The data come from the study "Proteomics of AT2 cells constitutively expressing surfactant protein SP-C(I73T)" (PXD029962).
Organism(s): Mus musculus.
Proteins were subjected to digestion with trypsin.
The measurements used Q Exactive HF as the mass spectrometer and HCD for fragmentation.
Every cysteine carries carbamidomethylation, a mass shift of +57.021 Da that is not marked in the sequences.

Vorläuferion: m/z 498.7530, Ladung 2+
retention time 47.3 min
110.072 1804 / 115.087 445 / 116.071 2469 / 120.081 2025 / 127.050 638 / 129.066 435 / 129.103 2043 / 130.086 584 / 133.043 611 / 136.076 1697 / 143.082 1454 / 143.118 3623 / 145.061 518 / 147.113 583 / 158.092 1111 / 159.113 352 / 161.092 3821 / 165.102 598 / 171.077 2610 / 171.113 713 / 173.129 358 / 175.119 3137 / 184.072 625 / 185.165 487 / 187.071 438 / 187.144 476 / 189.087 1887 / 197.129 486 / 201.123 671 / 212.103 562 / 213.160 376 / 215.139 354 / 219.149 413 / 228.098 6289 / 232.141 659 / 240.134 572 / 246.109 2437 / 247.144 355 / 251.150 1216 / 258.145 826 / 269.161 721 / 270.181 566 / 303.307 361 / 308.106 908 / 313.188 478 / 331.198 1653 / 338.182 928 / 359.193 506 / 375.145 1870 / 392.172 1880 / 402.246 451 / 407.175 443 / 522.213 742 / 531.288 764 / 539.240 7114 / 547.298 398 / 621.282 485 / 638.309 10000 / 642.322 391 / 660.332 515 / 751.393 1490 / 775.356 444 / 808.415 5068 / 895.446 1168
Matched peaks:
175.12	y1+ +R
232.14	y2+ +G
392.17	y3+ +C
539.24	y4+ +F
638.31	y5+ +V
751.39	y6+ +I
808.42	y7+ +G
895.45	y8+ +S
189.09	b2+ +TS
246.11	b3+ +G
359.19	b4+ +I
158.09	y1-NH3+
375.15	y3-NH3+
522.21	y4-NH3+
621.28	y5-NH3+
171.08	b2-H2O+
228.10	b3-H2O+
161.09	a2+
331.20	a4+
127.05	int. SG-H2O
143.12	int. GI-CO
145.06	int. SG
171.11	int. GI
185.17	int. IV-CO
213.16	int. IV
219.15	int. VF-CO
240.13	int. SGI-H2O
247.14	int. VF
258.15	int. SGI
270.18	int. GIV
308.11	int. FC
407.18	int. VFC
120.08	immonium F
133.04	immonium C(cam)
Putative IDs:
1) TSGIVFCGR - 99%
Modified residues: only the fixed ones | Molecular formula: C42H69N13O13S | Bonds covered: 8 of 8 | Organism: Mus musculus